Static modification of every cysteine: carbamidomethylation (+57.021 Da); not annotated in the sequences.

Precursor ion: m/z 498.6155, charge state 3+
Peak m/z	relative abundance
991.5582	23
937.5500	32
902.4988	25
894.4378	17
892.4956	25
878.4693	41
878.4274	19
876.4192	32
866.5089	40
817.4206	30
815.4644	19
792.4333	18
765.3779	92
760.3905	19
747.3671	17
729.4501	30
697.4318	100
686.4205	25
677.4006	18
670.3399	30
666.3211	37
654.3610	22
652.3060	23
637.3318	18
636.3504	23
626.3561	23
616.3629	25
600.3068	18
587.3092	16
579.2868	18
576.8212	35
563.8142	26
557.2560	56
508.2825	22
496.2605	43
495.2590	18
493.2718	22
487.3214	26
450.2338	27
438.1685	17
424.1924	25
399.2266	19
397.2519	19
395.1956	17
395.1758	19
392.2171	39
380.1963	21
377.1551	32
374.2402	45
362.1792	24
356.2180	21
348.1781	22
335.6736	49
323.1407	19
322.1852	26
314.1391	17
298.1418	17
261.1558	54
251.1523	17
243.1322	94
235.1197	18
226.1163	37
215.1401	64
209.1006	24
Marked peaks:
y2 +NK 261.1558
y3 +L 374.2402
y4 +L 487.3214
y5 +E 616.3629
y6 +L 729.4501
y7 +H 866.5089
y8 +A 937.5500
y10++ +SQ 576.8212
y11++ +V 626.3561
b2 +IE 243.1322
b7 765.3779
b8 +L 878.4693
y6-H2O++ 356.2180
b7-H2O 747.3671
b9-H2O++ 495.2590
a2 215.1401
internal-AHL 322.1852
internal-SQAH 424.1924
Putative IDs:
1) IEVSQAHLELLNK (prob. 0.99)
Modifications: none
Molecular formula: C66H112N18O21
Theoretical neutral mass: 1492.8249 Da
Mass error: -0.2 ppm
Bond coverage: 9 of 12
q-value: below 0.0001
Protein: Beclin-1-like protein (ATG6, Q9M367)
Residues: 291-303
Taxon: Arabidopsis thaliana
Stretches of unproven order: I1-E2, S4-Q5, N12-K13

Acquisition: The sample was taken from Arabidopsis thaliana. Experimental condition: extract: IgG bead affinity purification, in-gel tryptic digest. Proteolysis was carried out with trypsin. Acquired on maXis.